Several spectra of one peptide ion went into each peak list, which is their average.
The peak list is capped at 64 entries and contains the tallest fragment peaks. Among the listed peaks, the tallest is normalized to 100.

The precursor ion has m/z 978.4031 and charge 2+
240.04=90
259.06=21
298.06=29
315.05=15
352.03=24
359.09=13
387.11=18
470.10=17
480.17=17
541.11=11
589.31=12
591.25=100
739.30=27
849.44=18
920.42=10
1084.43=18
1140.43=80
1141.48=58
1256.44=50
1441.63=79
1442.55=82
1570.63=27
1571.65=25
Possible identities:
- GAEQEGEDGSEEFSEDLK - 90%
Modified residues: none | Chemical formula: C79H118N20O38 | Calculated mass: 1954.7916 Da | Matched intensity: 66% | Order not shown by the fragments: G1-Q4, G6-D8, G9-F13, S14-K18
Fragment assignments:
240.04=90 (b3-H2O)
259.06=21 (?)
298.06=29 (?)
315.05=15 (?)
352.03=24 (?)
359.09=13 (?)
387.11=18 (?)
470.10=17 (?)
480.17=17 (?)
541.11=11 (?)
589.31=12 (?)
591.25=100 (y5)
739.30=27 (?)
849.44=18 (y7-H2O)
920.42=10 (?)
1084.43=18 (?)
1140.43=80 (y10)
1141.48=58 (y10 isotope)
1256.44=50 (?)
1441.63=79 (y13)
1442.55=82 (y13 isotope)
1570.63=27 (y14)
1571.65=25 (y14 isotope)

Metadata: The sample material stems from Zea mays. Frag. method: HCD. MS2 resolution: low (0.5 m/z tolerance).